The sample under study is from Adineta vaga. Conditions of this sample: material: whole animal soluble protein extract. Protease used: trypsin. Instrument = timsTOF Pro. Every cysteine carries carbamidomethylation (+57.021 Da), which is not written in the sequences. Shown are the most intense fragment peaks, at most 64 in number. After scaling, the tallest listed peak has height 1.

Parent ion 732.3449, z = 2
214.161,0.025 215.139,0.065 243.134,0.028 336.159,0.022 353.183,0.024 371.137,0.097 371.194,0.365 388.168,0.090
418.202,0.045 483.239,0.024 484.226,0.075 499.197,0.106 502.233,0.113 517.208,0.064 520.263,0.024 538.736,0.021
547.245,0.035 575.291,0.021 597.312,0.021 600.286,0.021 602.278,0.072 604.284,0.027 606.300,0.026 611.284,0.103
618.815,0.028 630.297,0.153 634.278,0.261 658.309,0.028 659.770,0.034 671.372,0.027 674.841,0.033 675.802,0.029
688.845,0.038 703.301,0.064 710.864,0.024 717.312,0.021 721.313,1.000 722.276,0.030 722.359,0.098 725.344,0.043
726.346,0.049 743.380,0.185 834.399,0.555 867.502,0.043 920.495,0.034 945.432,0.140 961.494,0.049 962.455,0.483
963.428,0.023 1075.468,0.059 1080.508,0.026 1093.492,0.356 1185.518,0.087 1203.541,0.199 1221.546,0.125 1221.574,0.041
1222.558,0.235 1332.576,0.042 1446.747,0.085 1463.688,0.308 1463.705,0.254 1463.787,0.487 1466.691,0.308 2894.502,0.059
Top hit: IEQMQLSSENER
ID confidence: 0.99
Alternatives: none close
Modified residues: none
Calculated mass: 1462.6722 Da
Share of listed intensity explained: 67%
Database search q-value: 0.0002
Precursor neutral mass: 1462.675 Da
Residues whose order the peaks leave open: N10-R12
Fragment assignments:
215.139	a2+
243.134	b2+
353.183	b3-H2O+
371.194	b3+
388.168	int QMQ
418.202	y3+
484.226	b4-H2O+
502.233	b4+
517.208	int EQMQ
538.736	y9-NH3++
547.245	y4+
602.278	y10-H2O++
611.284	y10++
630.297	b5+
634.278	y5+
675.802	y11++
703.301	y6-H2O+
721.313	y6+
726.346	b6-NH3+
743.380	b6+
834.399	y7+
945.432	y8-NH3+
962.455	y8+
1075.468	y9-H2O+
1093.492	y9+
1203.541	y10-H2O+
1221.546	y10+
1332.576	y11-H2O+
1463.688	prec+